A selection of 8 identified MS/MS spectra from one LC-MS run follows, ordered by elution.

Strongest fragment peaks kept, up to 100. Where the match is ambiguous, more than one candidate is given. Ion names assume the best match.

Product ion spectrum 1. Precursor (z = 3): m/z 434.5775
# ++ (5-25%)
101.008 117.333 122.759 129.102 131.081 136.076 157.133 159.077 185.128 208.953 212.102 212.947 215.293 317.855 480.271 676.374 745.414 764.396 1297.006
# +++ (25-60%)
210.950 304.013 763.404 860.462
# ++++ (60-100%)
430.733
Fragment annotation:
  676.37 y7
  763.40 y8
  860.46 y9
  430.73 y9^2
  480.27 y10^2
  159.08 b2
  212.10 b3-H2O
  131.08 a2
  157.13 internal AI-CO
  185.13 internal AI
Possible identities:
1. ASAIVPSGASTGKR (0.90)
Chemical formula: C54H96N18O19
Mass error: +0.6 ppm
Backbone bonds with an ion: 5 of 13
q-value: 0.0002

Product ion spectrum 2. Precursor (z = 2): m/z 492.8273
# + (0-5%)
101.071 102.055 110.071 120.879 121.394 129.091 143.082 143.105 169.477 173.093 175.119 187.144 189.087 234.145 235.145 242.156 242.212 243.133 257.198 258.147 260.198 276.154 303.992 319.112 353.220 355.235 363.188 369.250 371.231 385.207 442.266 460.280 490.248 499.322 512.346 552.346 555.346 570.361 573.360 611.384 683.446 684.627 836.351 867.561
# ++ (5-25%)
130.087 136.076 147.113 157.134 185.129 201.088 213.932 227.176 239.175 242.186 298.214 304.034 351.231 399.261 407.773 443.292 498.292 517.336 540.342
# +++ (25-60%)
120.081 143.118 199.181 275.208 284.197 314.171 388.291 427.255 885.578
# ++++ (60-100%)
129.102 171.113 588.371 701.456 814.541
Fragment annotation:
  147.11 y1
  275.21 y2
  388.29 y3
  517.34 y4
  588.37 y5
  701.46 y6
  351.23 y6^2
  814.54 y7
  407.77 y7^2
  885.58 y8
  443.29 y8^2
  171.11 b2
  284.20 b3
  129.10 y1-H2O
  130.09 y1-NH3
  257.20 y2-H2O
  499.32 y4-H2O
  570.36 y5-H2O
  683.45 y6-H2O
  399.26 y7-NH3^2
  867.56 y8-H2O
  143.12 a2
  157.13 internal AI-CO
  173.09 internal AE-CO
  185.13 internal AI
  199.18 internal II-CO
  201.09 internal AE
  227.18 internal II
  242.19 internal LK
  243.13 internal EL
  298.21 internal AII
  314.17 internal IAE
  353.22 internal ELK-H2O
  369.25 internal AIIA
  371.23 internal ELK
  427.26 internal IIAE
  442.27 internal AELK
  102.06 imm(E)
Possible identities:
1. VAIIAELKK (0.99)
Chemical formula: C46H85N11O12
Mass error: +2.2 ppm
Backbone bonds with an ion: 8 of 8
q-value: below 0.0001

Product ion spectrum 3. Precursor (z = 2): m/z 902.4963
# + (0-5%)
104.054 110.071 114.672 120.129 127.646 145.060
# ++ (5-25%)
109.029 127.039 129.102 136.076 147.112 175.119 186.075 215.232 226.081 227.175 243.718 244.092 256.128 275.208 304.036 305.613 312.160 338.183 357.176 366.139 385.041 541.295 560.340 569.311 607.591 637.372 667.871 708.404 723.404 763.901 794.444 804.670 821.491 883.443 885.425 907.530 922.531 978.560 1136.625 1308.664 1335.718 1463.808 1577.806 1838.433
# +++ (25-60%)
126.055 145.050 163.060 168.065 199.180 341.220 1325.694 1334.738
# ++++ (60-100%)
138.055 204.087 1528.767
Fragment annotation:
  147.11 y1
  275.21 y2
  560.34 y5
  723.40 y6
  794.44 y7
  907.53 y8
  978.56 y9
  1136.63 y11
  1334.74 y13
  667.87 y13^2
  1577.81 y15
  227.18 b2
  341.22 b3
  129.10 y1-H2O
  199.18 a2
  357.18 internal INE
  541.30 internal PTSAAL
  136.08 imm(Y)
Possible identities:
1. IINEPTSAALAYGLDKK (0.99)
Chemical formula: C81H134N20O26
Mass error: +0.1 ppm
Backbone bonds with an ion: 11 of 16
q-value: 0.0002

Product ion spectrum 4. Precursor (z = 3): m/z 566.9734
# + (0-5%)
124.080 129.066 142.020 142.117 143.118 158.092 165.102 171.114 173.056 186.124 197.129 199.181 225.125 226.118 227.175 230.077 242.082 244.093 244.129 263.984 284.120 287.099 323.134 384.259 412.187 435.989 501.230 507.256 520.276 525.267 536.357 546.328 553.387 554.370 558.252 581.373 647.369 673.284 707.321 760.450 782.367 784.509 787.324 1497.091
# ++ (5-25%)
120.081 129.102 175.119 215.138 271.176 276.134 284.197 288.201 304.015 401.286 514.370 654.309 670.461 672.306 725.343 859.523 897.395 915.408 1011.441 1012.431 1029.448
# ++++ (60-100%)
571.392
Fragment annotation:
  175.12 y1
  288.20 y2
  401.29 y3
  514.37 y4
  571.39 y5
  670.46 y6
  784.51 y7
  915.41 b9
  1029.45 b10
  158.09 y1-NH3
  271.18 y2-NH3
  384.26 y3-NH3
  554.37 y5-NH3
  225.13 b2-H2O
  525.27 b5-H2O
  654.31 b6-H2O
  725.34 b7-H2O
  782.37 b8-H2O
  897.40 b9-H2O
  1011.44 b10-H2O
  1012.43 b10-NH3
  215.14 a2
  129.07 internal AG
  143.12 internal GI-CO
  171.11 internal GI
  173.06 internal GD
  186.12 internal KG
  199.18 internal IL-CO
  227.18 internal IL
  230.08 internal DN
  244.09 internal AGD
  244.13 internal DK
  284.20 internal GIL
  287.10 internal GDN
Possible identities:
1. ELDKGEAGDNVGILLR (0.90)
Chemical formula: C72H123N21O26
Mass error: +2.1 ppm
Backbone bonds with an ion: 7 of 15
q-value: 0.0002

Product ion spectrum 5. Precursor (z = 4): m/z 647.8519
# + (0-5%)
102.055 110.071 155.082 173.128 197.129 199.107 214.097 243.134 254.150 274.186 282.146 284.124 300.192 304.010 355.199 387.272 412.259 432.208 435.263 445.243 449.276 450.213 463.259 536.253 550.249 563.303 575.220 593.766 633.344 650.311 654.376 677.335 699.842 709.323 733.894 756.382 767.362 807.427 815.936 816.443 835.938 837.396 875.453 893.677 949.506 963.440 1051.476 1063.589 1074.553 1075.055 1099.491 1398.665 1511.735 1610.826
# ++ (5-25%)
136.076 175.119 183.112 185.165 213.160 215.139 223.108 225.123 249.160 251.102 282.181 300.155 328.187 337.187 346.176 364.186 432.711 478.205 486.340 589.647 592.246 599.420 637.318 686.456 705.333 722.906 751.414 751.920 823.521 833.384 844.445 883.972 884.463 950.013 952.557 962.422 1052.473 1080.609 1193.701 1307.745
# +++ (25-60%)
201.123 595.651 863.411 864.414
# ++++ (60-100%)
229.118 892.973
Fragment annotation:
  175.12 y1
  274.19 y2
  387.27 y3
  486.34 y4
  599.42 y5
  686.46 y6
  823.52 y7
  412.26 y7^2
  952.56 y8
  1080.61 y9
  1193.70 y10
  1307.75 y11
  654.38 y11^2
  722.91 y12^2
  751.41 y13^2
  815.94 y14^2
  844.45 y15^2
  563.30 y15^3
  892.97 y16^2
  595.65 y16^3
  949.51 y17^2
  633.34 y17^3
  1074.55 y19^2
  229.12 b2
  328.19 b3
  1063.59 y9-NH3
  807.43 y14-NH3^2
  835.94 y15-NH3^2
  883.97 y16-H2O^2
  884.46 y16-NH3^2
  201.12 a2
  300.19 a3
  155.08 internal PG
  185.17 internal VI-CO
  213.16 internal VI
  223.11 internal SY-CO
  251.10 internal SY
  284.12 internal PGE
  346.18 internal ISY-H2O
  364.19 internal ISY
  478.21 internal PGEGH
  592.25 internal PGEGHN
  102.06 imm(E)
  110.07 imm(H)
  136.08 imm(Y)
  751.92 y13^2 M+1
  816.44 y14^2 M+1
  950.01 y17^2 M+1
  1075.06 y19^2 M+1
Possible identities:
1. VEVISYIPGEGHNLQEHSIVLVR (0.99)
Chemical formula: C116H186N32O35
Mass error: +1.0 ppm
Backbone bonds with an ion: 20 of 22
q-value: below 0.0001

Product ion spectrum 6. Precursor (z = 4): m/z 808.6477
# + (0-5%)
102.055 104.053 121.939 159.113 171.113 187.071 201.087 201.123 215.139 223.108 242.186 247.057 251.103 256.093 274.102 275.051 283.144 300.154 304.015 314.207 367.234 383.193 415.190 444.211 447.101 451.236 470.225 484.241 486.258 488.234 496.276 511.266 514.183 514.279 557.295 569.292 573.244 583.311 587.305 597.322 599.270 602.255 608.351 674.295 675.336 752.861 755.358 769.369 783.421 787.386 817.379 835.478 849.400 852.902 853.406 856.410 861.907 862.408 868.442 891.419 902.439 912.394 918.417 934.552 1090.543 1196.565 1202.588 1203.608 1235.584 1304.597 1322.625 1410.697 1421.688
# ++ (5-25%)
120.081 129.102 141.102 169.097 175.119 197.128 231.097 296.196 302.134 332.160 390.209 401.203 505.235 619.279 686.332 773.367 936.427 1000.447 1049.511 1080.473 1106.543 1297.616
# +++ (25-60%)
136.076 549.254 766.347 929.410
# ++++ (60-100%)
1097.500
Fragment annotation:
  175.12 y1
  390.21 y3
  505.24 y4
  619.28 y5
  766.35 y6
  929.41 y7
  1000.45 y8
  1097.50 y9
  549.25 y9^2
  1196.57 y10
  1297.62 y11
  1410.70 y12
  242.19 b2
  486.26 b4
  557.30 b5
  686.33 b6
  773.37 b7
  936.43 b8
  1049.51 b9
  1106.54 b10
  1235.58 b11
  1322.63 b12
  1421.69 b13
  861.91 b16^2
  602.26 y5-NH3
  912.39 y7-NH3
  1080.47 y9-NH3
  755.36 b7-H2O
  918.42 b8-H2O
  1304.60 b12-H2O
  752.86 b14-H2O^2
  817.38 b15-H2O^2
  852.90 b16-H2O^2
  902.44 b17-H2O^2
  141.10 internal PA-CO
  169.10 internal PA
  171.11 internal LG
  187.07 internal DA
  197.13 internal VP
  201.09 internal AE
  201.12 internal VT
  215.14 internal IT
  223.11 internal SY-CO
  231.10 internal TE
  251.10 internal SY
  256.09 internal GES-H2O
  274.10 internal GES
  296.20 internal VIT-H2O
  300.15 internal LGE
  302.13 internal TEA
  314.21 internal VIT
  332.16 internal PAY
  401.20 internal VTEA
  444.21 internal KEDA
  102.06 imm(E)
  120.08 imm(F)
  136.08 imm(Y)
  853.41 b16-H2O^2 M+1
  862.41 b16^2 M+1
Possible identities:
1. LKEDAESYLGESVTEAVITVPAYFNDSQR (0.99)
Chemical formula: C142H219N35O51
Mass error: -0.1 ppm
Backbone bonds with an ion: 23 of 28
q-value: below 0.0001

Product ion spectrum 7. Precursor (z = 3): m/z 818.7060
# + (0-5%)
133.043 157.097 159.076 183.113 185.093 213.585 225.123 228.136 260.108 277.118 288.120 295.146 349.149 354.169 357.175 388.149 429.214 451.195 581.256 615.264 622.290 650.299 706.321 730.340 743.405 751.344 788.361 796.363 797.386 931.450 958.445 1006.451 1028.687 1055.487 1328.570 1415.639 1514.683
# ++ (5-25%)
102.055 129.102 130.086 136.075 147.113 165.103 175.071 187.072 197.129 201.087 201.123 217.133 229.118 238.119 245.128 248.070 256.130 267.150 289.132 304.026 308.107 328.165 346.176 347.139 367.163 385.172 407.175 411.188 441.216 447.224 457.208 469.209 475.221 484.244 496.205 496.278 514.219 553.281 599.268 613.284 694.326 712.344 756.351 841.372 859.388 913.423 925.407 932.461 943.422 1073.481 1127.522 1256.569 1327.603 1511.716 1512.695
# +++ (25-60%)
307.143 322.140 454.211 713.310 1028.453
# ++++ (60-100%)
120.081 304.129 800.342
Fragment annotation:
  147.11 y1
  307.14 y2
  454.21 y3
  553.28 y4
  713.31 y5
  800.34 y6
  913.42 y7
  1028.45 y8
  1256.57 y10
  756.35 y13^2
  175.07 b2
  322.14 b3
  469.21 b4
  943.42 b8
  1327.60 b12
  129.10 y1-H2O
  130.09 y1-NH3
  289.13 y2-H2O
  304.13 b3-H2O
  451.20 b4-H2O
  796.36 b7-H2O
  925.41 b8-H2O
  441.22 a4
  157.10 internal PS-CO
  159.08 internal SA
  183.11 internal IS-H2O
  185.09 internal PS
  201.09 internal AE
  201.12 internal IS
  217.13 internal FP-CO
  229.12 internal EV
  238.12 internal PSA-H2O
  245.13 internal FP
  248.07 internal SC[+57.0215]
  256.13 internal PSA
  260.11 internal C[+57.0215]V
  267.15 internal FF-CO
  288.12 internal SAE
  295.15 internal FF
  308.11 internal FC[+57.0215]
  328.17 internal PFT-H2O
  346.18 internal PFT
  347.14 internal SC[+57.0215]V
  385.17 internal EPSA
  407.18 internal C[+57.0215]VF
  475.22 internal PFTE
  484.24 internal PSAEV
  599.27 internal PSAEVD
  102.06 imm(E)
  120.08 imm(F)
  133.04 imm(C(cam))
Possible identities:
1. SSFFPFTEPSAEVDISC[+57.0215]VFC[+57.0215]K (0.99)
Chemical formula: C111H160N24O35S2
Mass error: +1.7 ppm
Backbone bonds with an ion: 14 of 20
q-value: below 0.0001

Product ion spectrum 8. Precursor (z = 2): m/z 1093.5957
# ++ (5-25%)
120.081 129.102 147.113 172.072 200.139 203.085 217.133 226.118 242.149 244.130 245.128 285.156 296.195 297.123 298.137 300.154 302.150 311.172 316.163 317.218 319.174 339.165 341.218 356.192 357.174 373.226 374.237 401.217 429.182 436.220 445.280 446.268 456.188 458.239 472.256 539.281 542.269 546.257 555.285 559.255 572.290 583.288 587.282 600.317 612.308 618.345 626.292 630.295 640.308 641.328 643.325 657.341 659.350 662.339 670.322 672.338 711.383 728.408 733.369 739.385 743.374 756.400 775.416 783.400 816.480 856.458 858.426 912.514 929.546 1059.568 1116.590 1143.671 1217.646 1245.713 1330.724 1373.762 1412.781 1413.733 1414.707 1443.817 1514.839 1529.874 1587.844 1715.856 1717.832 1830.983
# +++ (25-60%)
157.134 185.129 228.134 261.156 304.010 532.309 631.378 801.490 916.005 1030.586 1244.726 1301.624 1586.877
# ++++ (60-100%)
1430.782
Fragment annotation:
  147.11 y1
  317.22 y3
  446.27 y4
  662.34 y6
  775.42 y7
  1059.57 y10
  1116.59 y11
  1217.65 y12
  1330.72 y13
  1443.82 y14
  1514.84 y15
  203.09 b2
  559.26 b5
  672.34 b6
  743.37 b7
  856.46 b8
  129.10 y1-H2O
  600.32 y12-H2O^2
Possible identities:
1. AMLQDIAILTGGQVISEELGK (0.90)
Chemical formula: C95H164N24O32S
Mass error: +4.8 ppm
Backbone bonds with an ion: 13 of 20
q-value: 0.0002

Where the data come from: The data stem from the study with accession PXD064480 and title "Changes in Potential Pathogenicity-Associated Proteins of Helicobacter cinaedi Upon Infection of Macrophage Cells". The sample was taken from Helicobacter cinaedi CCUG 18818 = ATCC BAA-847. Conditions of this sample: strain: ATCC BAA-847. Digestion was done with trypsin. Mass spectrometer: Q Exactive HF.